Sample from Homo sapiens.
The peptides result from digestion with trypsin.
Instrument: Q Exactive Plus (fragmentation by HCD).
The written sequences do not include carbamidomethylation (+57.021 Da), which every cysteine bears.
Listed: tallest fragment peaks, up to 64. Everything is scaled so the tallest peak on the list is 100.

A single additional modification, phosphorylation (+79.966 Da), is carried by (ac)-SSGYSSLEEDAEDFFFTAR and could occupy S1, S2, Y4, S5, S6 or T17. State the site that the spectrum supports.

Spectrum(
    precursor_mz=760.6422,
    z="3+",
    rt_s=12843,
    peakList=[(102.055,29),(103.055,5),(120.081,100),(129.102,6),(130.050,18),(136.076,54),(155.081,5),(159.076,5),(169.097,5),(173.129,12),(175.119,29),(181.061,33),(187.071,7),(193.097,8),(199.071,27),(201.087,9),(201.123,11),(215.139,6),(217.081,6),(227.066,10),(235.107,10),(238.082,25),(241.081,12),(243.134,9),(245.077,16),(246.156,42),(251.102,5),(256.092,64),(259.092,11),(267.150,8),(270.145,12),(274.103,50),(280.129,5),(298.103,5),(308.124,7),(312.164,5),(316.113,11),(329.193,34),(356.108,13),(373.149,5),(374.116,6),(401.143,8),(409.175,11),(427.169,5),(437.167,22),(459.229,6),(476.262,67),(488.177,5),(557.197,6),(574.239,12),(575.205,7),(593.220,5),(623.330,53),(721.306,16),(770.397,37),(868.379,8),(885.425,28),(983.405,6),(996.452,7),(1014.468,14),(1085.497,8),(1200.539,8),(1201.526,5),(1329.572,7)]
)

The modification sits at T17, so the peptide is (ac)-SSGYSSLEEDAEDFFFT(ph)AR. On the basis of y4 at 574.239, y5 at 721.306 and y6 at 868.379, the site that fits is T17, not S6. The signal assigned to y4 at 574.239, y5 at 721.306 and y6 at 868.379 is compatible with T17 and not with S5. The fragment evidence, b4 at 437.167, y4 at 574.239 and y5 at 721.306, agrees with T17 but not with Y4.

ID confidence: very high, 99%
Ion assignments: 102.055 [a1], 120.081 [immonium F], 130.050 [b1], 136.076 [immonium Y], 159.076 [internal DA-CO], 173.129 [internal SL-CO], 175.119 [y1], 187.071 [internal DA], 199.071 [b2-H2O], 201.087 [internal AE], 201.123 [internal SL], 215.139 [internal LE-CO], 217.081 [b2], 227.066 [internal ED-H2O], 241.081 [internal EE-H2O], 243.134 [internal LE], 245.077 [internal ED], 246.156 [y2], 251.102 [internal YS], 256.092 [b3-H2O], 259.092 [internal EE], 274.103 [b3], 298.103 [internal EDA-H2O], 308.124 [internal SGY], 316.113 [internal EDA], 329.193 [y3-H3PO4], 409.175 [a4], 427.169 [y3], 437.167 [b4], 476.262 [y4-H3PO4], 574.239 [y4], 593.220 [b6-H2O], 623.330 [y5-H3PO4], 721.306 [y5], 770.397 [y6-H3PO4], 868.379 [y6], 885.425 [y7-H3PO4], 983.405 [y7], 1014.468 [y8-H3PO4], 1085.497 [y9-H3PO4], 1200.539 [y10-H3PO4], 1329.572 [y11-H3PO4]